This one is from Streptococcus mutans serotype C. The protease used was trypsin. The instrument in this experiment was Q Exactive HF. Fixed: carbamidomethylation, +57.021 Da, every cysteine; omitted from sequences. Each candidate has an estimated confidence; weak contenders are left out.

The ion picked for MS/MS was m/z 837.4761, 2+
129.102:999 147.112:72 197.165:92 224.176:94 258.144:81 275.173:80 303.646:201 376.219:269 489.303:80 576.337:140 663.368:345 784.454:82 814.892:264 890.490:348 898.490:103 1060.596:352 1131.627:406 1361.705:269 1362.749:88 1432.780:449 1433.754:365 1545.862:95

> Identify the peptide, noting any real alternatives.
1. KIATEAGINLSSLTQK, confident

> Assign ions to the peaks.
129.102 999 y1-H2O+
147.112 72 y1+
197.165 92 unknown
224.176 94 b2-H2O+
258.144 81 y2-NH3+
275.173 80 y2+
303.646 201 unknown
376.219 269 y3+
489.303 80 y4+
576.337 140 y5+
663.368 345 y6+
784.454 82 b8+
814.892 264 unknown
890.490 348 y8+
898.490 103 b9+
1060.596 352 y10+
1131.627 406 y11+
1361.705 269 y13+
1362.749 88 unknown
1432.780 449 y14+
1433.754 365 unknown
1545.862 95 y15+

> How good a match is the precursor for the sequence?
With a calculated m/z of 837.4753, the error comes to +1.0 ppm.

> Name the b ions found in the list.
b8 and b9.

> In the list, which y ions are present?
y1, y2, y3, y4, y5, y6, y8, y10, y11, y13, y14 and y15.

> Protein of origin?
Levansucrase (ftf, P11701), residues 159 to 174.